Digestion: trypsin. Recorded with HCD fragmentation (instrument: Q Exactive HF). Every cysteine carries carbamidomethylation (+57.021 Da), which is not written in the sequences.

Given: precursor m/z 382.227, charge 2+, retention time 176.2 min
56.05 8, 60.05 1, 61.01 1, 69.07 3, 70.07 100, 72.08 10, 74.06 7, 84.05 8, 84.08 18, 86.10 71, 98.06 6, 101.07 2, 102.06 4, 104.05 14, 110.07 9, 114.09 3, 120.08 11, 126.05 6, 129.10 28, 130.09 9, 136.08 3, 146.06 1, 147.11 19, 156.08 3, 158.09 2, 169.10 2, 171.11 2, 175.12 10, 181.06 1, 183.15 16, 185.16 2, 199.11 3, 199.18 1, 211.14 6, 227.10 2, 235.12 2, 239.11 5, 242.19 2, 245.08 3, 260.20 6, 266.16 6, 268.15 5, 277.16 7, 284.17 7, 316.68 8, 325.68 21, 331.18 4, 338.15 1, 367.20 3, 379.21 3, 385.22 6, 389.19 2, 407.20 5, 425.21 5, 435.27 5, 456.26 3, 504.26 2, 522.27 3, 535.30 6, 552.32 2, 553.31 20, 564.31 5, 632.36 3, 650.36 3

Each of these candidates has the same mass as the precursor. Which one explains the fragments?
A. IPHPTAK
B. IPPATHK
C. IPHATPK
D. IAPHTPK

B, sequence IPPATHK.

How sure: 0.99
Explained peaks: imm. P = 70.07; imm. L/I = 86.10; y(1)-18 = 129.10; y(6)^2 = 325.68; y(5) = 553.31; y(1) = 147.11; imm. K-17 = 84.08; a(2) = 183.15; y(1)-17 = 130.09; imm. H = 110.07; y(6)-18^2 = 316.68; y(2) = 284.17; imm. T = 74.06; y(5)^2 = 277.16; y(5)-18 = 535.30; b(2) = 211.14; y(2)-18 = 266.16; y(3) = 385.22; y(5)-18^2 = 268.15; internal PATH = 407.20; internal TH = 239.11; y(3)-18 = 367.20; y(6) = 650.36; y(6)-18 = 632.36; y(4) = 456.26; internal PPATH = 504.26; internal PA = 169.10